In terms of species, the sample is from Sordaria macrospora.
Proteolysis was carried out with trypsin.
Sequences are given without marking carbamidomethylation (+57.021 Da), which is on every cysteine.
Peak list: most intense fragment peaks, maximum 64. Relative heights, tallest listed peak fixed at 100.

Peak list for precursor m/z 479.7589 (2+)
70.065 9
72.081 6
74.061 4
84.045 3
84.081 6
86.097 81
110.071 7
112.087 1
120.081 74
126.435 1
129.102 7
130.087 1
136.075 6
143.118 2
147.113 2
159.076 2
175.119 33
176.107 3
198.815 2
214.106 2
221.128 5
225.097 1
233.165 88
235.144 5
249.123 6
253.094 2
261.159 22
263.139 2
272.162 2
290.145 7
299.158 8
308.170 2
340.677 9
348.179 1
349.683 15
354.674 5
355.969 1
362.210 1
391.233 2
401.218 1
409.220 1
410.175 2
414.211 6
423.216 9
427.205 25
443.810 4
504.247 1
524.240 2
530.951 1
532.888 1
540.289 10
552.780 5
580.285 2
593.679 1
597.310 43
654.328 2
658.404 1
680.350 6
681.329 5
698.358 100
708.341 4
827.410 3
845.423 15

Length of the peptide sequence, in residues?
8 residues.

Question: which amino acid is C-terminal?
R = arginine.

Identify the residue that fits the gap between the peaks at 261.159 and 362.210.
They sit 101.051 apart, and that matches threonine (T) (residue mass 101.048).

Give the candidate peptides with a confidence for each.
  LFTGIHDR [99%]

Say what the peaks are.
immonium T	74.061
immonium L/I	86.097
immonium H	110.071
immonium R-17	112.087
immonium F	120.081
internal TG	159.076
y1	175.119
internal FT-28	221.128
internal HD-28	225.097
a2	233.165
internal FT	249.123
internal HD	253.094
b2	261.159
internal TGI	272.162
y2	290.145
y5^2	299.158
internal GIH	308.170
y6-18^2	340.677
y6^2	349.683
b3	362.210
b4-18	401.218
internal TGIH	409.220
y3-17	410.175
y7-18^2	414.211
y7^2	423.216
y3	427.205
y4	540.289
y5-17	580.285
y5	597.310
y6-18	680.350
y6-17	681.329
y6	698.358
y7-18	827.410
y7	845.423

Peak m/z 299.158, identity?
m/z 299.158 represents y5^2, namely the last 5 residues (GIHDR), charge 2+.

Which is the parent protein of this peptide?
RNA 3'-terminal phosphate cyclase domain-containing protein (SMACR_01292, A0A8S8ZXJ5), residues 132 to 139.